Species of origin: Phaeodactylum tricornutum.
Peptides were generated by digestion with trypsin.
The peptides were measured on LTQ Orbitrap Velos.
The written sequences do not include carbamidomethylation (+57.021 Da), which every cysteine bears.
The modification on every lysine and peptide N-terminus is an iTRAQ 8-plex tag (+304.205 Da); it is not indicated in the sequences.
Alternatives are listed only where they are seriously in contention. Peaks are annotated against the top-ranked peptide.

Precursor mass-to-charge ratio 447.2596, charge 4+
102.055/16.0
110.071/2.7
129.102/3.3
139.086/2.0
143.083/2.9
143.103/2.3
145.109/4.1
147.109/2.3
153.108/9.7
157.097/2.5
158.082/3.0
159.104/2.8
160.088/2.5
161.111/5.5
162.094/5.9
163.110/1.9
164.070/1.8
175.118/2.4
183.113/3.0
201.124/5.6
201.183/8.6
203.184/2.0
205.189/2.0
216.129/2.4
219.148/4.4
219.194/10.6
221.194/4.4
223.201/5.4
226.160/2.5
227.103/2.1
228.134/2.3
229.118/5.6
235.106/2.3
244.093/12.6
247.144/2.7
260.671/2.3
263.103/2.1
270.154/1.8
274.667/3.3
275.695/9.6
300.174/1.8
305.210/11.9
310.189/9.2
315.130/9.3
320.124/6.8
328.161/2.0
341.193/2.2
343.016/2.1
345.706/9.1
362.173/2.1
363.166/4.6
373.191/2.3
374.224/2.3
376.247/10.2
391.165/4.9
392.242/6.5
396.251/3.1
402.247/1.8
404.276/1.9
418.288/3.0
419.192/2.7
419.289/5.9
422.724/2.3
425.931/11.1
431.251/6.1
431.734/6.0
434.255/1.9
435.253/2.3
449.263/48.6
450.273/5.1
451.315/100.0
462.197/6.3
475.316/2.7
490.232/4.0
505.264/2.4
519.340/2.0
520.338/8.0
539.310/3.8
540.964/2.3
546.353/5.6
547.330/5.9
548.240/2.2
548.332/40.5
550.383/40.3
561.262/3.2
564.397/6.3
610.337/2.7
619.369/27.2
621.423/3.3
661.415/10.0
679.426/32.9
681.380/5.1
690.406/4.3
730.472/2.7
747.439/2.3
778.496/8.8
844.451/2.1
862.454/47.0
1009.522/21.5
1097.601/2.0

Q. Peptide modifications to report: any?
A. No, none to report.

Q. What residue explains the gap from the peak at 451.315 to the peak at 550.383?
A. A residue mass of 99.068, that of valine (V), matches the observed gap of 99.068.

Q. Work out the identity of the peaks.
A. 129.10 -> int GV-CO | 157.10 -> int GV | 219.15 -> int FV-CO | 226.16 -> y1 2+ | 228.13 -> int VQ | 235.11 -> int DF-CO | 244.09 -> int AGD | 247.14 -> int FV | 263.10 -> int DF | 275.70 -> y2 2+ | 305.21 -> intact tag | 315.13 -> int AAGD | 320.12 -> int GDF | 392.24 -> b1 | 419.19 -> int GDFV | 431.25 -> b2-H2O | 449.26 -> b2 | 451.32 -> y1 | 520.34 -> a3 | 548.33 -> b3 | 550.38 -> y2 | 619.37 -> b4 | 661.42 -> y3-NH3 | 690.41 -> b5 | 862.45 -> b7 | 1009.52 -> b8

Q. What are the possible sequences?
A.
- SGVAAGDFVQVK	90%

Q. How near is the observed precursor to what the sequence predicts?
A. Theoretical m/z = 447.2634, thus error = -8.6 ppm.